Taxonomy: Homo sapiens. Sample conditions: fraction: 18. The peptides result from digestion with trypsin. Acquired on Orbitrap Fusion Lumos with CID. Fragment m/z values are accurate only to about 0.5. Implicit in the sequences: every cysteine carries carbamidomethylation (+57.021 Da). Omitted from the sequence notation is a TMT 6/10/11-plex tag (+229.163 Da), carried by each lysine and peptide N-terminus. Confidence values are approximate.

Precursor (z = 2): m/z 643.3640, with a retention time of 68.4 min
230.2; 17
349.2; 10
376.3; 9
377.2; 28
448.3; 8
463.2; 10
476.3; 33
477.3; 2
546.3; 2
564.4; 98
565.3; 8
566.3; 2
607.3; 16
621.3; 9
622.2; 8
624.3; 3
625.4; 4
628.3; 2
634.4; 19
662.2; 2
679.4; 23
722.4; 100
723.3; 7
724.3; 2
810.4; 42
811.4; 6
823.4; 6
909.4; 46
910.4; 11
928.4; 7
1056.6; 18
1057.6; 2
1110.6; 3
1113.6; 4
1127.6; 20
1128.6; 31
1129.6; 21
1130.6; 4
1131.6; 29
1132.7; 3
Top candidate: FVMDTSK
Est. probability: 0.99
Not ruled out: n/a
PTMs: only the fixed ones
Chemical formula: C52[13C]8H98N10[15N]2O16S
Intensity explained: 70%
Backbone bonds with an ion: 6 of 6
From protein: Tensin-4 (TNS4, Q8IZW8)
Position in protein: 441-447
Measured neutral mass: 1284.713 Da
Order taken from the database: none
Fragment assignments: [(349.2, "a1"), (376.3, "y1"), (377.2, "b1"), (448.3, "a2"), (463.2, "y2"), (476.3, "b2"), (477.3, "b2 13C"), (546.3, "y3-18"), (564.4, "y3"), (565.3, "y3 13C"), (607.3, "b3"), (634.4, "prec-18^2"), (679.4, "y4"), (722.4, "b4"), (723.3, "b4 13C"), (810.4, "y5"), (811.4, "y5 13C"), (823.4, "b5"), (909.4, "y6")]